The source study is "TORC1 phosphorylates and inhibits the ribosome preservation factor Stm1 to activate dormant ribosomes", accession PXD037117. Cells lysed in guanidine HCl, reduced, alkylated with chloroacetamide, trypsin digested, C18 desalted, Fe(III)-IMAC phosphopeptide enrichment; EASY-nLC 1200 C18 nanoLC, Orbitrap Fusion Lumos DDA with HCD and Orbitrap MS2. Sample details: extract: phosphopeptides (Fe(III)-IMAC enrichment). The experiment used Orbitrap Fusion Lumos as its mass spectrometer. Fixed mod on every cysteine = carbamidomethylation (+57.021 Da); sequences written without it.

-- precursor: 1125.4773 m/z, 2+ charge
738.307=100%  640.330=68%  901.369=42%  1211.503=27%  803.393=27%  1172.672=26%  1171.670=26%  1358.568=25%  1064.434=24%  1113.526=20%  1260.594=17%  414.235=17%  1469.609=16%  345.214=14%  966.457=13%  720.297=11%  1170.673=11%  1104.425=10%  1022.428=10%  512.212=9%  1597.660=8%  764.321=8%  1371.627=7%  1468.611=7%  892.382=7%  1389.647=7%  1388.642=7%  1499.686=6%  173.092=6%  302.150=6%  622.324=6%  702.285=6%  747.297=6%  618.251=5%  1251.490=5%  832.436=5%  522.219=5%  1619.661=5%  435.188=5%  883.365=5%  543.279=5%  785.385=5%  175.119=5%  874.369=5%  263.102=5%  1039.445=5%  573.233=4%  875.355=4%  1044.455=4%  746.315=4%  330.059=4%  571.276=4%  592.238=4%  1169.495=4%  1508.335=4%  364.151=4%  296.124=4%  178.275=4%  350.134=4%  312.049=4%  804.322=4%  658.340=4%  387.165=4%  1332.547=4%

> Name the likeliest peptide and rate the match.
ATFDSNQQFFYYPES(+79.97)PTK
Certainty: 99%

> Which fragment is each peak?
  173.09 b2
  263.10 internal FD
  302.15 b3-H2O
  345.21 y3
  350.13 internal FDS
  364.15 internal TFD
  414.24 y4-H3PO4
  435.19 b4
  512.21 y4
  522.22 b5
  543.28 y5-H3PO4
  618.25 b6-H2O
  640.33 y6-H3PO4
  720.30 y6-H2O
  738.31 y6
  746.32 b7-H2O
  747.30 b7-NH3
  764.32 b7
  803.39 y7-H3PO4
  874.37 b8-H2O
  875.36 b8-NH3
  883.37 y7-H2O
  892.38 b8
  901.37 y7
  966.46 y8-H3PO4
  1022.43 b9-NH3
  1039.45 b9
  1064.43 y8
  1113.53 y9-H3PO4
  1169.50 b10-NH3
  1211.50 y9
  1260.59 y10-H3PO4
  1332.55 b11-NH3
  1358.57 y10
  1388.64 y11-H3PO4
  1389.65 y11-H3PO4 isotope
  1468.61 y11-H2O
  1469.61 y11-NH3
  1597.66 y12-NH3

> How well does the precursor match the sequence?
The calculated value is m/z 1125.4750, and the resulting error is +2.1 ppm.

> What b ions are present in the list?
b2, b4, b5, b7, b8 and b9.